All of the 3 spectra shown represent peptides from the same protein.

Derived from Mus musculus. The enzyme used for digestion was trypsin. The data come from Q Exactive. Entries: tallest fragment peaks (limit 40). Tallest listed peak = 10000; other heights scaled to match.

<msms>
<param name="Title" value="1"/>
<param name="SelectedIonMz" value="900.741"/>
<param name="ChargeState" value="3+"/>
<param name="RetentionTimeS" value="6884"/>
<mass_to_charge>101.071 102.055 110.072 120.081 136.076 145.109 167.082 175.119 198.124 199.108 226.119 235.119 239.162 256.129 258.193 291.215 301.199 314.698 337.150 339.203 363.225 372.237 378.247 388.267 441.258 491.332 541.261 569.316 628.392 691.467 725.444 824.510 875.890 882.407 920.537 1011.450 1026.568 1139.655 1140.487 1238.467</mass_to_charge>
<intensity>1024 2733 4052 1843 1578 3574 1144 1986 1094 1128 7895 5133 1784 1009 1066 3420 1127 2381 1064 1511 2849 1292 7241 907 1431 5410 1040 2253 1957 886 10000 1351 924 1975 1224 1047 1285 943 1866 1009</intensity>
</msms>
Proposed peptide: [iTRAQ4plex]-LNS[Phospho]QES[Phospho]DEEPQISDVPHISK[iTRAQ4plex] (confidence 99%)
Peak annotations: 101.071 is imm. Q, 102.055 is imm. E, 110.072 is imm. H, 145.109 is whole tag, 198.124 is int(PQ-28), 226.119 is int(PQ), 235.119 is int(PH), 258.193 is b1, 291.215 is y1, 314.698 is y4^2, 339.203 is int(PQI), 363.225 is y5^2, 372.237 is b2, 378.247 is y2, 441.258 is b3-98, 491.332 is y3, 541.261 is int(PQISD), 569.316 is b4-98, 628.392 is y4, 725.444 is y5, 824.510 is y6, 1026.568 is y8, 1139.655 is y9, 1238.467 is b9-98

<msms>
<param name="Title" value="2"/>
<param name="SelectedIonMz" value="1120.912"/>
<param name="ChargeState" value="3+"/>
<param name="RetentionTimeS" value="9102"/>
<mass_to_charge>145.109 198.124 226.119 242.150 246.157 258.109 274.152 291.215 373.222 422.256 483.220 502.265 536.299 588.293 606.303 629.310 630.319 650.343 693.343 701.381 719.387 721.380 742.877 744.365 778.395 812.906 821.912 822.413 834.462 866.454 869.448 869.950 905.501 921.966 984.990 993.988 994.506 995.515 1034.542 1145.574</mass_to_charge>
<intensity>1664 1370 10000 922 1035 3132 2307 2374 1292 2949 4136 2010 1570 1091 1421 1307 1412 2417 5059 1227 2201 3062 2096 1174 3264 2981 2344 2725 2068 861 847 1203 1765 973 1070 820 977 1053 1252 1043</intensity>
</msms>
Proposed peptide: [iTRAQ4plex]-EVEQNLERDQVASLSSGVIQEALANNMK[iTRAQ4plex] (confidence 99%)
Peak annotations: 145.109 is whole tag, 242.150 is int(IQ), 246.157 is a1, 258.109 is int(EQ), 274.152 is b1, 291.215 is y1, 373.222 is b2, 422.256 is y2, 502.265 is b3, 536.299 is y3, 629.310 is b9^2, 630.319 is b4, 650.343 is y4, 693.343 is b10^2, 721.380 is y5, 742.877 is b11^2, 744.365 is b5, 778.395 is b12^2, 812.906 is b13-18^2, 821.912 is b13^2, 822.413 is b13^2 M+1, 834.462 is y6, 869.448 is b14-18^2, 869.950 is b14-18^2 M+1, 905.501 is y7, 921.966 is b15^2, 984.990 is b17-18^2, 993.988 is b17^2, 1034.542 is y8, 1145.574 is y9-17

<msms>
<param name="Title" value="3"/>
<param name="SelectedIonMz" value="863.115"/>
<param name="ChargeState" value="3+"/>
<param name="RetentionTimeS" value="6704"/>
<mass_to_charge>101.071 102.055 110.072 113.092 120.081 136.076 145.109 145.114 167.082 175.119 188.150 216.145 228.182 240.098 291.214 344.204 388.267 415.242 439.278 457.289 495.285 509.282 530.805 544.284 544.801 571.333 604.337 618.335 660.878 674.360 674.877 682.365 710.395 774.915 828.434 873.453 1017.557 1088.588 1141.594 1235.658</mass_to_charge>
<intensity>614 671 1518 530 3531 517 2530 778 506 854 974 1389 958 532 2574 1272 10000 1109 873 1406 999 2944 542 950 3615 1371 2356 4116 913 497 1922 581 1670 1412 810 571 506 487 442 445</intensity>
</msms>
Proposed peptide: [iTRAQ4plex]-AQAESNK[iTRAQ4plex]AFLAELEQNS[Phospho]PK[iTRAQ4plex] (confidence 99%)
Peak annotations: 101.071 is imm. Q, 102.055 is imm. E, 120.081 is imm. F, 145.109 is whole tag, 188.150 is a1, 216.145 is b1, 291.214 is y1, 344.204 is b2, 388.267 is y2, 415.242 is b3, 457.289 is y3-98, 509.282 is b7^2, 544.284 is b4, 544.801 is b8^2, 571.333 is y4-98, 618.335 is b9^2, 674.877 is b10^2, 710.395 is b11^2, 774.915 is b12^2, 828.434 is y6-98, 1017.557 is b7, 1088.588 is b8, 1141.594 is y9-98, 1235.658 is b9

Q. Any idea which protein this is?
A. Microtubule-actin cross-linking factor 1, isoforms 1/2/3/4 (Macf1, Q9QXZ0).